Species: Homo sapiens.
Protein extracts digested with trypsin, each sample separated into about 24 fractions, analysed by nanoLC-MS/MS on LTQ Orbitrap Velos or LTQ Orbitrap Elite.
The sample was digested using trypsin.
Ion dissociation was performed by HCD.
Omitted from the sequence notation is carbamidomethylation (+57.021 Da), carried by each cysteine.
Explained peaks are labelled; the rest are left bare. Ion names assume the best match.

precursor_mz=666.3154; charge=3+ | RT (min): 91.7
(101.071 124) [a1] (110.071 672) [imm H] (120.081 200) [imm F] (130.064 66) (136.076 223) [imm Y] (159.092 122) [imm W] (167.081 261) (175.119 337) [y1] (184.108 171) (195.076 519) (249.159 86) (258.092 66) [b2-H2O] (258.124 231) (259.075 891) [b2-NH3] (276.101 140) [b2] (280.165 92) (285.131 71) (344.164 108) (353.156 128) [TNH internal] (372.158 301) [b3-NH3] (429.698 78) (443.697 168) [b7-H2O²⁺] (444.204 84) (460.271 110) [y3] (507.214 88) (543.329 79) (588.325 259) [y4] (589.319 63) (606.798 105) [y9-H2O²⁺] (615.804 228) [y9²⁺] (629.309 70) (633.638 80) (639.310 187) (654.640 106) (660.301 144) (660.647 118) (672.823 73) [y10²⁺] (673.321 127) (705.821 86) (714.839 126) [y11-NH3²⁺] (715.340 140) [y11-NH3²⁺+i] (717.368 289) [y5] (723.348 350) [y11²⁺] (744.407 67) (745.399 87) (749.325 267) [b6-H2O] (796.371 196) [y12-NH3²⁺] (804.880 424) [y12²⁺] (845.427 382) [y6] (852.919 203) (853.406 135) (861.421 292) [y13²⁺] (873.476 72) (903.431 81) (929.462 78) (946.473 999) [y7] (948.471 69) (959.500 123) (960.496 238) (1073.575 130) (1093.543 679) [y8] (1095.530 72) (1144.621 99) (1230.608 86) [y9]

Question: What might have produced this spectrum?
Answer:
1. QM[Oxidation]LYTNHFTQEQWVR (very high, 99%)